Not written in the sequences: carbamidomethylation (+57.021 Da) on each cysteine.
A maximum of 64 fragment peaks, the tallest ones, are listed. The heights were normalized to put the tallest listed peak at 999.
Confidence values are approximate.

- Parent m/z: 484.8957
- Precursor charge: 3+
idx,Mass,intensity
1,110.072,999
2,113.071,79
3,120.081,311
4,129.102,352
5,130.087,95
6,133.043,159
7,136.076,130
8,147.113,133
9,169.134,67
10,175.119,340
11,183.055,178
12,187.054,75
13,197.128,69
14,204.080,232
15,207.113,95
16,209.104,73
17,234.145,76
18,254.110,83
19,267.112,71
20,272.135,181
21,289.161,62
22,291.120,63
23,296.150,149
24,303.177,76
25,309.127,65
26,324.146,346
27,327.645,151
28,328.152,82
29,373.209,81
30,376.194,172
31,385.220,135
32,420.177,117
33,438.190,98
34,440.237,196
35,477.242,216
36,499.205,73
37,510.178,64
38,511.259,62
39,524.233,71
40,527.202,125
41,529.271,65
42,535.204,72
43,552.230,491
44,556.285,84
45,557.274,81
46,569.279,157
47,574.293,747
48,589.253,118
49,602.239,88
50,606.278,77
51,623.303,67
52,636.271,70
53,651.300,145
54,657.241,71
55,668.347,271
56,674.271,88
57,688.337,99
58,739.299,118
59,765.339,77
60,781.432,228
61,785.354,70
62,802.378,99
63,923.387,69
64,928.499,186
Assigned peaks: 175.119 (y1); 289.161 (y2); 376.194 (y3); 477.242 (y4); 574.293 (y5); 688.337 (y6); 802.378 (y7); 324.146 (b2); 438.190 (b3); 552.230 (b4); 651.300 (b5); 765.339 (b6); 272.135 (y2-NH3); 556.285 (y5-H2O); 557.274 (y5-NH3); 785.354 (y7-NH3); 420.177 (b3-H2O); 535.204 (b4-NH3); 296.150 (a2); 524.233 (a4); 623.303 (a5); 110.072 (immonium H)
Candidates, best first: {"HWNNVNNPTSNR": "99%"}
Mods: none | Elemental formula: C60H89N23O20 | Theoretical neutral mass: 1451.6654 Da | Error: -0.1 ppm | Intensity explained: 49% | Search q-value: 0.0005 | Observed mass: 1451.665 Da | Residues the ladder does not order: H1-W2

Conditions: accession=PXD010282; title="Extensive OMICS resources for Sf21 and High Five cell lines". The study's record names Spodoptera frugiperda and Trichoplusia ni. Experimental condition: strain: Sf21; material: cells; extract: tryptic peptides, high pH reversed-phase prefractionated; method: MaxQuant Andromeda peak list, HCD FTMS. enzyme=trypsin. Processing: isotope clusters collapsed and converted to charge 1; other peaks left as measured.